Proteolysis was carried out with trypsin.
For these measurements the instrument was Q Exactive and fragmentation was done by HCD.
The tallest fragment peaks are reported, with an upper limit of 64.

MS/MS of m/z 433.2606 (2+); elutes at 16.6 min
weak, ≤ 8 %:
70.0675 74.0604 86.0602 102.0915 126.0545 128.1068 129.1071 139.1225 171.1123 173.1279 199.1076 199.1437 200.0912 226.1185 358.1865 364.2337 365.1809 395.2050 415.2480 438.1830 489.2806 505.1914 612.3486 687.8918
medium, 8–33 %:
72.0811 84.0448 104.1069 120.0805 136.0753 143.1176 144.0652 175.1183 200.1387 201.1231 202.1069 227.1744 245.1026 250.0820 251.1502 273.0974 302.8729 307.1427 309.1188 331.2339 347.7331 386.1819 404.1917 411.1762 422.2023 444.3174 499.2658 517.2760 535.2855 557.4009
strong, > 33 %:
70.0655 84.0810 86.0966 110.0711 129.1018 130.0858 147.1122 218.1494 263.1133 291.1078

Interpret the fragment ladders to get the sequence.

The neutral mass of the precursor (m/z 433.2606, 2+) is 864.507 Da.

The y ions, taken from the C-terminus, build up from water plus a proton (19.018):
y1 147.1122: +128.0944 = K
y2 218.1494: +71.0372 = A
y3 331.2339: +113.0845 = L/I
y4 444.3174: +113.0835 = L/I
y5 557.4009: +113.0835 = L/I
MH+ minus the last y ion: 308.11 = a gap (residues unknown)

The b series goes from the N-terminus, and its starting value is a proton (1.007):
b ion 309.1188: +308.1115 = a gap (residues unknown)
b ion 422.2023: +113.0835 = L/I
b ion 535.2855: +113.0832 = L/I
Final b -> MH+ less water: 312.22 = perhaps R + R

From these steps alone: {308.1115}LLLAK. Mass does not tell L from I, so L stands for either.

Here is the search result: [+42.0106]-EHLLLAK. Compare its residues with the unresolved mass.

308.1115 = [+42.0106]-EH (calculated 308.112)
The peptide's calculated mass is 864.507 Da.

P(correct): 85%
Peak identities: 147.1122 [y1], 218.1494 [y2], 331.2339 [y3], 444.3174 [y4], 557.4009 [y5], 347.7331 [y6(2+)], 309.1188 [b2], 422.2023 [b3], 535.2855 [b4], 129.1018 [y1-18], 130.0858 [y1-17], 200.1387 [y2-18], 201.1231 [y2-17], 291.1078 [b2-18], 404.1917 [b3-18], 517.2760 [b4-18], 144.0652 [a1], 227.1744 [internal-LL], 251.1502 [internal-HL], 364.2337 [internal-HLL], 84.0448 [imm(E-18)], 84.0810 [imm(K-17)], 86.0966 [imm(L/I)], 110.0711 [imm(H)]